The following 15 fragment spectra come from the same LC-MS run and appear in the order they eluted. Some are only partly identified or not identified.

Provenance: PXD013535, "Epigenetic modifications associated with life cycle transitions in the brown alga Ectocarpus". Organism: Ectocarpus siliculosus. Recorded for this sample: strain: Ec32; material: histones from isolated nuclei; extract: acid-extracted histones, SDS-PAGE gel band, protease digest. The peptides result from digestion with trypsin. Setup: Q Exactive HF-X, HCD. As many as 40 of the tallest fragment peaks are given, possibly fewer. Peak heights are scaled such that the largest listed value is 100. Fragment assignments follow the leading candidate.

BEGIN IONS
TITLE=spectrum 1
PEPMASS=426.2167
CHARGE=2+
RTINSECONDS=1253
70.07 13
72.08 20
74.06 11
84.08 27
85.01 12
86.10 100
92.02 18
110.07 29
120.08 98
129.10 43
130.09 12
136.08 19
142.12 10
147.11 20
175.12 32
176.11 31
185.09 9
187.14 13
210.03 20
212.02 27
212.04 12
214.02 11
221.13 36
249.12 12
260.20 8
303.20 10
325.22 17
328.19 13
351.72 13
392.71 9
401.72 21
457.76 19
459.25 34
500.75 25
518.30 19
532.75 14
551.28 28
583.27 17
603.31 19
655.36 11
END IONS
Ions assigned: 147.11 y1 +K, 459.25 y5, 603.31 y7 +GS, 249.12 b2 +FT, 129.10 y1-H2O, 130.09 y1-NH3, 221.13 a2, 70.07 immonium P, 74.06 immonium T, 84.08 immonium K-NH3, 120.08 immonium F
Candidate: FTGSPGTGK, low

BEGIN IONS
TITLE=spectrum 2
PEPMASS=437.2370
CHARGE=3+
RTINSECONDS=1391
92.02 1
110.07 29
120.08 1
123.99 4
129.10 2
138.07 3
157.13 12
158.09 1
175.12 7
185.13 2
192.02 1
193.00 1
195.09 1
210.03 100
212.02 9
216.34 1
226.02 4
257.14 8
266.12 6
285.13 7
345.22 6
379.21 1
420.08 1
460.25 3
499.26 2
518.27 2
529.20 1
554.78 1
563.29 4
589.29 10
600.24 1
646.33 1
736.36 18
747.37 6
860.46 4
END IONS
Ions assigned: 175.12 y1 +R, 518.27 y4 +QNT, 646.33 y5 +Q, 747.37 y6 +T, 860.46 y7 +L, 499.26 y8++ +H, 563.29 y10++ +AG, 185.13 b2 +AI, 158.09 y1-NH3, 554.78 y10-NH3++, 157.13 a2, 266.12 int AGH, 379.21 int IAGH, 110.07 immonium H
Candidate: AIAGHLTQQNTR, high
Explained intensity: 30%; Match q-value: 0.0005

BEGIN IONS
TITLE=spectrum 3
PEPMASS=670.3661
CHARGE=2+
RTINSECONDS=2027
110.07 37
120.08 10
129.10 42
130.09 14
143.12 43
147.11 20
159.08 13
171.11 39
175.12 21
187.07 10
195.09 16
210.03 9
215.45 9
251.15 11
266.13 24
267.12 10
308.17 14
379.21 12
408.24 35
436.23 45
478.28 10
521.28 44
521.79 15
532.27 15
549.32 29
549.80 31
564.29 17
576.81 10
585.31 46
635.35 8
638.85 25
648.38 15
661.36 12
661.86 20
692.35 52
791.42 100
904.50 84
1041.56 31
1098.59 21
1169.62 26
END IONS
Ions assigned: 175.12 y1 +R, 564.29 y4 +QNF, 692.35 y5 +Q, 791.42 y6 +V, 1041.56 y8 +HL, 521.28 y8++, 1098.59 y9 +G, 549.80 y9++, 1169.62 y10 +A, 585.31 y10++, 171.11 b2 +AV, 436.23 b5 +AGH, 549.32 b6 +L, 648.38 b7 +V, 904.50 b9 +QQ, 576.81 y10-NH3++, 143.12 a2, 408.24 a5, 661.36 p-H2O++, 661.86 p-NH3++, 195.09 int GH, 251.15 int HL, 266.13 int AGH, 308.17 int GHL, 379.21 int AGHL, 110.07 immonium H, 120.08 immonium F
Candidate: AVAGHLVQQNFR, high
Explained intensity: 81%; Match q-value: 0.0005

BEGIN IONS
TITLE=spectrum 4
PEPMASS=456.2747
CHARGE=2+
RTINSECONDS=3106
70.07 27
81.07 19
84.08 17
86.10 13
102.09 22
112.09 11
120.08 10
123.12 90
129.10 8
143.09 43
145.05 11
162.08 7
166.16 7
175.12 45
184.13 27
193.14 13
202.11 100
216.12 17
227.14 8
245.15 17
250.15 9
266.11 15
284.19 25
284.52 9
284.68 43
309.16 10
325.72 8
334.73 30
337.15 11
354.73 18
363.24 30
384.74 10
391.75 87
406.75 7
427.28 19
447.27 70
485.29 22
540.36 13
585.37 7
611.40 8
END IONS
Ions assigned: 175.12 y1 +R, 363.24 y6++, 391.75 y7++ +G, 427.28 y3-NH3, 540.36 y4-NH3, 611.40 y5-NH3, 354.73 y6-NH3++, 266.11 b3-H2O, 337.15 b4-H2O, 447.27 p-H2O++, 70.07 immonium P, 86.10 immonium L/I, 112.09 immonium R-NH3
Candidate: EGPALLRR, medium

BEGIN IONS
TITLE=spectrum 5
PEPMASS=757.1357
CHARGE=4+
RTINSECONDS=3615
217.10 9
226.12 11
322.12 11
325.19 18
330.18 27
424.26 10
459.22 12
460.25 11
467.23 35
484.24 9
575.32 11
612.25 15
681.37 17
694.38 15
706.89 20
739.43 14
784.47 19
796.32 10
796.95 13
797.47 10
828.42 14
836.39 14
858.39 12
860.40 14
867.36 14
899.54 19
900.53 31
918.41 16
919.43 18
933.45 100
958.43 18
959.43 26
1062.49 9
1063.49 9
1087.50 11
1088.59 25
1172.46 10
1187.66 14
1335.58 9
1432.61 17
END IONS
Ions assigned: 575.32 y5, 899.54 y8 +PVK, 796.95 y14++, 796.32 b6, 867.36 b7 +A, 1172.46 b10 +SM[Oxidation]A, 1432.61 b12 +FI, 958.43 b16++, 1063.49 b18++ +PL, 460.25 y4-H2O, 784.47 y7-H2O, 739.43 y13-H2O++, 484.24 int PKEE, 694.38 int PKEEPL
Candidate: RYC[Carbamidomethyl]MNAASM[Oxidation]AFIPKEEPLPVKPSFKP isolated at M+1, fairly high
Explained intensity: 27%; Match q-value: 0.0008

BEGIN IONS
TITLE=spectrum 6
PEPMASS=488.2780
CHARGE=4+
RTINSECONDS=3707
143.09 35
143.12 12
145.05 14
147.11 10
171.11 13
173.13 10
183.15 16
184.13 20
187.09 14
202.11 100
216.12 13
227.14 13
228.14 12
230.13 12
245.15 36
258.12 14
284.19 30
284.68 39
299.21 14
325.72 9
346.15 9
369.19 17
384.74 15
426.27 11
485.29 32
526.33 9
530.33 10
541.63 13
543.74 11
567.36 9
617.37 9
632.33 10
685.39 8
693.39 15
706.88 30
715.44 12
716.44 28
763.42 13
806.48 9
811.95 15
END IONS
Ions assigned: 147.11 y1 +K, 706.88 y12++, 763.42 y13++ +L, 811.95 y14++ +P, 541.63 y14+++, 171.11 b2 +LG, 228.14 b3 +G, 143.12 a2
Candidate: LGGVPLGSYRDGIEIFKK isolated at M+1, fairly high
Explained intensity: 17%; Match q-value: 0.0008

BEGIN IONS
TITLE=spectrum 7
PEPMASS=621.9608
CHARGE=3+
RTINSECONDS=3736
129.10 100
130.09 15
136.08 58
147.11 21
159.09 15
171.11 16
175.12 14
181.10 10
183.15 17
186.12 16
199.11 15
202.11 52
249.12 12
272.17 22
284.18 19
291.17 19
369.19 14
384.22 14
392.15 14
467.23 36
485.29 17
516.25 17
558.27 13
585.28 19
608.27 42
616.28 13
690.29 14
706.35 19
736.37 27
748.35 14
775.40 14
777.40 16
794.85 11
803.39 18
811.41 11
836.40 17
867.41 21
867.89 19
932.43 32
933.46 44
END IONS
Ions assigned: 147.11 y1 +K, 291.17 y3 +SG, 608.27 y6 +GME, 736.37 y7 +K, 867.41 y8 +M, 558.27 y10++ +TF, 867.89 y15++, 748.35 b6, 129.10 y1-H2O, 130.09 y1-NH3, 186.12 y2-H2O, 392.15 int FED
Candidate: KFEDIDTFMKGMESGK isolated at M+1, fairly high
Explained intensity: 36%; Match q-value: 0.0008

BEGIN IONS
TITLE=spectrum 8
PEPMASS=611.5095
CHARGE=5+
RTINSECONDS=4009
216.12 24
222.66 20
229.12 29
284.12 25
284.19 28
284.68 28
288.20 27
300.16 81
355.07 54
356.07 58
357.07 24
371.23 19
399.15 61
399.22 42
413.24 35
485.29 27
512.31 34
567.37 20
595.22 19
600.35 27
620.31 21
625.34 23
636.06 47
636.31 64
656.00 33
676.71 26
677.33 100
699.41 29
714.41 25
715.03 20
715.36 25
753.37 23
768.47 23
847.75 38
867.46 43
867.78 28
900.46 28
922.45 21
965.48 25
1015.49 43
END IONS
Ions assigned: 288.20 y2 +LR, 625.34 y5 +HAE, 1015.49 y8 +DKM[Oxidation], 677.33 y17+++, 715.03 y18+++ +I, 753.37 y19+++ +D, 847.75 y22+++ +PGE, 300.16 b3 +VAE, 399.22 b4 +V, 512.31 b5 +L, 922.45 b25+++, 371.23 a4, 284.12 int PGE, 399.15 int PGED, 413.24 int AEVL
Candidate: VAEVLPGEDITEDEIKELGDKM[Oxidation]HAELR isolated at M+1, fairly high
Explained intensity: 43%; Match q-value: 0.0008

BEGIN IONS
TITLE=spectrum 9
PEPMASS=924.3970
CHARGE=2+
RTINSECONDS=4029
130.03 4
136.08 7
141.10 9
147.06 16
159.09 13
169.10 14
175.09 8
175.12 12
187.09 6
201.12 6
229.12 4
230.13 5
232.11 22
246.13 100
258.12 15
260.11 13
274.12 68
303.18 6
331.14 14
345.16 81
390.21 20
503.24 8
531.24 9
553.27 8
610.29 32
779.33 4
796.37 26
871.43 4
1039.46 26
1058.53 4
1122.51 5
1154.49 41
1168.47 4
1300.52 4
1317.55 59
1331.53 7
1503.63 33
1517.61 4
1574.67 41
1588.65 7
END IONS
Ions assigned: 175.12 y1 +R, 303.18 y2 +Q, 390.21 y3 +S, 553.27 y4 +Y, 610.29 y5 +G, 796.37 y6 +W, 1039.46 y8 +NE, 1154.49 y9 +D, 1317.55 y10 +Y, 1503.63 y11 +W, 1574.67 y12 +A, 274.12 b2 +C[Propionamide]V, 345.16 b3 +A, 531.24 b4 +W, 1300.52 y10-NH3, 779.33 y12-NH3++, 147.06 a1, 246.13 a2, 503.24 a4, 230.13 int AW-CO, 258.12 int AW, 136.08 immonium Y, 159.09 immonium W
Candidate: C[Propionamide]VAWYDNEWGYSQR, medium

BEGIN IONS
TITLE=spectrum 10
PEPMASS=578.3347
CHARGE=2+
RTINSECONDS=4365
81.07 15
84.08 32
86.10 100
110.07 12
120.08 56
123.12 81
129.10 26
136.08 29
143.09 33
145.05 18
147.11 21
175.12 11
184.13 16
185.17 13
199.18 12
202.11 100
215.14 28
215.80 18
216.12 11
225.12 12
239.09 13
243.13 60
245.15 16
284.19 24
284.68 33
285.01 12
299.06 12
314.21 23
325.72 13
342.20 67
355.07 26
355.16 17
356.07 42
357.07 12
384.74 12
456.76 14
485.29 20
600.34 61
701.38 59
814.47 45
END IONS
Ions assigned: 147.11 y1 +K, 600.34 y5, 701.38 y6 +T, 814.47 y7 +L, 243.13 b2 +[Formyl]-TI, 342.20 b3 +V, 129.10 y1-H2O, 225.12 b2-H2O, 215.14 a2, 314.21 a3, 355.16 int PEQ, 84.08 immonium K-NH3, 86.10 immonium L/I
Candidate: [Formyl]-TIVLTPEQVK, fairly high
Explained intensity: 45%; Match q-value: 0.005

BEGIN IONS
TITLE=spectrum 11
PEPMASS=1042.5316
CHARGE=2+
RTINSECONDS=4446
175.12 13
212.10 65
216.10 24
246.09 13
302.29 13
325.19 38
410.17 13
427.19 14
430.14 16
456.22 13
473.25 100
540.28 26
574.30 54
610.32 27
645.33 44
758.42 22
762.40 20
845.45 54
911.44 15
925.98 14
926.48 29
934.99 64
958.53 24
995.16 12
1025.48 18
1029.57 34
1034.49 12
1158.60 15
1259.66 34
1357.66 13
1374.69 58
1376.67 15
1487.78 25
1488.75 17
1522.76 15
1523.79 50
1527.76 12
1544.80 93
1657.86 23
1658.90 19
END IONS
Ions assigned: 473.25 y4, 574.30 y5 +T, 645.33 y6 +A, 758.42 y7 +L, 845.45 y8 +S, 958.53 y9 +L, 1029.57 y10 +A, 1259.66 y12 +TE, 1374.69 y13 +D, 1487.78 y14 +L, 1544.80 y15 +G, 934.99 y18++ +PNL, 216.10 b2 +TN, 427.19 b4 +PN, 540.28 b5 +L, 456.22 y4-NH3, 1357.66 y13-NH3, 1527.76 y15-NH3, 926.48 y18-NH3++, 410.17 b4-NH3, 212.10 int NP, 325.19 int PNL, 610.32 int PNLGLD
Candidate: TNPNLGLDTEALSLATPSRN, high
Explained intensity: 75%; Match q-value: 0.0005

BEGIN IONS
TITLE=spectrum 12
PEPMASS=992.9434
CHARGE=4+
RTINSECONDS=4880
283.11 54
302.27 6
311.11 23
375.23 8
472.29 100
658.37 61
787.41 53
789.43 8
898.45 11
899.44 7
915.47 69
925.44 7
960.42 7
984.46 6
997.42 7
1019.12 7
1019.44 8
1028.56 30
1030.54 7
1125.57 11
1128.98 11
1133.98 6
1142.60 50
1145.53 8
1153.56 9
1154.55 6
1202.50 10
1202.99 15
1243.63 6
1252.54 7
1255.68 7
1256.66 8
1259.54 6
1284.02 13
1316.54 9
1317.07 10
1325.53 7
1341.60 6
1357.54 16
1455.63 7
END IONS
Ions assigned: 375.23 y3 +TVR, 472.29 y4 +P, 658.37 y5 +W, 787.41 y6 +E, 915.47 y7 +Q, 1028.56 y8 +L, 1142.60 y9 +N, 1255.68 y10 +I, 311.11 b2 +M[Oxidation]Y, 1455.63 b12, 1357.54 b23++, 898.45 y7-NH3, 1125.57 y9-NH3, 789.43 b7-CH4SO, 283.11 a2
Candidate: M[Oxidation]YPLGFKEWGDDM[Dioxidation]KFDASDEDGMINLQEWPTVR, very low or M[Oxidation]YPLGFKEWGDDMKFDASDEDGM[Dioxidation]INLQEWPTVR, very low or M[Oxidation]YPLGFKEW[Dioxidation]GDDMKFDASDEDGMINLQEWPTVR, very low
The fragments leave the site open.

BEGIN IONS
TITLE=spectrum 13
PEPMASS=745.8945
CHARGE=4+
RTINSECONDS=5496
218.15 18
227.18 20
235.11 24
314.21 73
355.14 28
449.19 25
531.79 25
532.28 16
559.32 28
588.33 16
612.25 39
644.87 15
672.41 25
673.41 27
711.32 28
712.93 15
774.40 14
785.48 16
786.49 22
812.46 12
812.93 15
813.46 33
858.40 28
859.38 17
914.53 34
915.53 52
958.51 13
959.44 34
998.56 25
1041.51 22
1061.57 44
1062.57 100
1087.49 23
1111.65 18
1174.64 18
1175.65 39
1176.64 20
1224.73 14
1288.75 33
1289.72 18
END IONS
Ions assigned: 812.93 y14++, 1041.51 b9
Candidate: GFGFIKFEDITVLDEILSQEHKIDGK isolated at M+2, low

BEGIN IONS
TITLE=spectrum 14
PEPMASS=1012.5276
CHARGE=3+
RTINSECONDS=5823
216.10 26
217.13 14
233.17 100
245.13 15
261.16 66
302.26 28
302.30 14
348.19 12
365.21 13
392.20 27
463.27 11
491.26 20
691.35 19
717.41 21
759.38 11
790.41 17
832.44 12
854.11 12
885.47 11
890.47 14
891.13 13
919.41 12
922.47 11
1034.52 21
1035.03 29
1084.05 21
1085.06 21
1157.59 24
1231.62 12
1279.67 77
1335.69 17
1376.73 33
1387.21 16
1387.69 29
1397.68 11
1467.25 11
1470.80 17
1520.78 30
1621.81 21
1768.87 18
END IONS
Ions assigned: 717.41 y6, 832.44 y7 +D, 1279.67 y11, 1376.73 y12 +P, 1520.78 y14 +GS, 1621.81 y15 +T, 1768.87 y16 +F, 1034.52 y19++ +AEV, 1084.05 y20++ +V, 1157.59 y21++ +F, 1387.21 y25++, 261.16 b2 +FL, 348.19 b3 +S, 1387.69 b25++, 233.17 a2, 216.10 int SQ, 217.13 int PF-CO, 245.13 int PF, 392.20 int PFF, 491.26 int PFFV, 1035.03 y19++ isotope
Candidate: FLSQPFFVAEVFTGSPGKYVDLENTIK isolated at M+2, fairly high
Explained intensity: 70%; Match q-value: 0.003

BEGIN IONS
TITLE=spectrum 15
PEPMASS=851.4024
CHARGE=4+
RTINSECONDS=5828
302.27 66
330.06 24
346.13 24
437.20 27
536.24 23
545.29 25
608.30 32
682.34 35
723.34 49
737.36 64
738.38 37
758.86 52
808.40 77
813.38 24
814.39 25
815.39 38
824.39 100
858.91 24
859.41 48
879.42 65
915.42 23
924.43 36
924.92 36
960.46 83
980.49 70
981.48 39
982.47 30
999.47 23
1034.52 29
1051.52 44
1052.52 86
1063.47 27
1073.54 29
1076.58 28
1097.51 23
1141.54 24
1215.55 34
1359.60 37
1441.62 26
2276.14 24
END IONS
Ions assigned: 545.29 y4, 682.34 y5 +H, 813.38 y6 +M, 960.46 y7 +F, 1073.54 y8 +I, 723.34 y12++, 758.86 y13++ +A, 815.39 y14++ +L, 858.91 y15++ +S, 924.43 y16++ +M, 1441.62 b12, 915.42 y16-H2O++, 1063.47 b19-NH3++, 346.13 int TDE, 814.39 y6 isotope, 859.41 y15++ isotope
Candidate: IKDYEGYQVTDELMSLAADDAIFMHC[Carbamidomethyl]LPR isolated at M+1, fairly high
Explained intensity: 35%; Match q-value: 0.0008